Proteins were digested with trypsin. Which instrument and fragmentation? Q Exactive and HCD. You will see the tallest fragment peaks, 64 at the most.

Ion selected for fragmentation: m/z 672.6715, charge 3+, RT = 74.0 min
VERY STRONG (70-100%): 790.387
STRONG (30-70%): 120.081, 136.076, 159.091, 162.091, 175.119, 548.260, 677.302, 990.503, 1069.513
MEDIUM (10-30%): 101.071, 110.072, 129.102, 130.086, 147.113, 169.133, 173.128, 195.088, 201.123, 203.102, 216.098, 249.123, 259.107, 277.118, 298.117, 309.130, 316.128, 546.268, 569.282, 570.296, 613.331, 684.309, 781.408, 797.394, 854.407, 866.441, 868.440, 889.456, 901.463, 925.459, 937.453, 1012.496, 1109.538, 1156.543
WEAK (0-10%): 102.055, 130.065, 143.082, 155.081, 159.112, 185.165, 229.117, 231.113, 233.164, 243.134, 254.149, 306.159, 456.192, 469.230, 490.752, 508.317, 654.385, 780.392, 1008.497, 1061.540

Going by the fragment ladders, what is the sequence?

Since the precursor at m/z 672.6715 has charge 3+, its neutral mass is 2014.993 Da.

y series read C-terminus first; origin at water plus a proton (19.018):
y1 175.119: +156.101 = R
y2 306.159: +131.040 = M
y4 548.260: +242.101 = a gap (could be N + Q, in either order)
y5 677.302: +129.042 = E
y6 790.387: +113.085 = L/I
y7 889.456: +99.069 = V
y8 990.503: +101.047 = T
y9 1061.540: +71.037 = A
Between the last y ion and the whole peptide (MH+): 954.46 = a stretch that the mass alone does not identify

b-ion ladder, read starting at the N-terminus, from a single proton (1.007):
b2 195.088: +194.081 = a gap (could be G + H, in either order)
b3 309.130: +114.042 = N
b5 569.282: +260.152 = a gap (could be F + L/I, in either order)
b6 684.309: +115.027 = D
b7 797.394: +113.085 = L/I
b8 854.407: +57.013 = G

Joining the ladders at b 854.407 and y 1061.540: 101.06 = T

Partial sequence: [194.081]N[260.152]DLGTATVLE[242.101]MR. Mass does not tell L from I, so L stands for either.

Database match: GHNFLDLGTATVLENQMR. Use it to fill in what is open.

194.081 Da is GH, whose residues add up to 194.080.
260.152 Da is FL, whose residues add up to 260.152.
242.101 Da is NQ, whose residues add up to 242.102.
The peptide's calculated mass is 2014.989 Da.

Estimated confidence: 0.99
Fragment matches: 101.071 Imm-Q, 102.055 Imm-E, 110.072 Imm-H, 120.081 Imm-F, 173.128 internal TV-CO, 175.119 y1, 195.088 b2, 201.123 internal TV, 229.117 internal LD, 243.134 internal LE, 306.159 y2, 309.130 b3, 469.230 b9-H2O 2+, 548.260 y4, 569.282 b5, 677.302 y5, 684.309 b6, 790.387 y6, 797.394 b7, 854.407 b8, 889.456 y7, 937.453 b9-H2O, 990.503 y8, 1008.497 b10-H2O, 1061.540 y9, 1109.538 b11-H2O